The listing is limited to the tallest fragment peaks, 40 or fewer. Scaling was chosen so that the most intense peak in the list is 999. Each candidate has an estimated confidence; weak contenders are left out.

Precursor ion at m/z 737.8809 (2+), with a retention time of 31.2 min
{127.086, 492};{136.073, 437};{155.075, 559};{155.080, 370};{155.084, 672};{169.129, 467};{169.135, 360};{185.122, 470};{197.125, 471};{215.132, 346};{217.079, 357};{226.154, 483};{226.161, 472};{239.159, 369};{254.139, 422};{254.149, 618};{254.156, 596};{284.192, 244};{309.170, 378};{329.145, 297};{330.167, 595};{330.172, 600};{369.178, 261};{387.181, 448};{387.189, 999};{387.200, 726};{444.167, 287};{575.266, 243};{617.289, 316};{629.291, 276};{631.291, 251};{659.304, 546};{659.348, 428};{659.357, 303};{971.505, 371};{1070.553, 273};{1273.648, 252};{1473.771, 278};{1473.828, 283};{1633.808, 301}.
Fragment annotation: 330.167 [y3 +PVD], 387.189 [y4 +G], 617.289 [y6 +MV], 185.122 [b2 +AI], 284.192 [b3 +V], 369.178 [y4-H2O], 971.505 [b10-H2O], 1070.553 [b11-H2O], 254.149 [internal VGP]
Top hit: AIVDTGTSLMVGPVD 0.90
Elemental formula: C63H107N15O23S
Theoretical neutral mass: 1473.7385 Da
Intensity explained: 25%
Protein: Cathepsin D (CTSD, P07339)
Species: Homo sapiens
Neutral mass: 1473.747 Da

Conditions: The specimen is from Homo sapiens. Conditions of this sample: run type: fraction series; strain: IHW09075; material: HLA-homozygous B lymphoblastoid cells; medium: RPMI with 15% fetal bovine serum and sodium pyruvate; extract: HLA-DQ-bound peptides (SPVL3 antibody affinity eluate); fraction: RP-HPLC fraction 23. Digestion enzyme: none used. Instrument | TripleTOF 5600.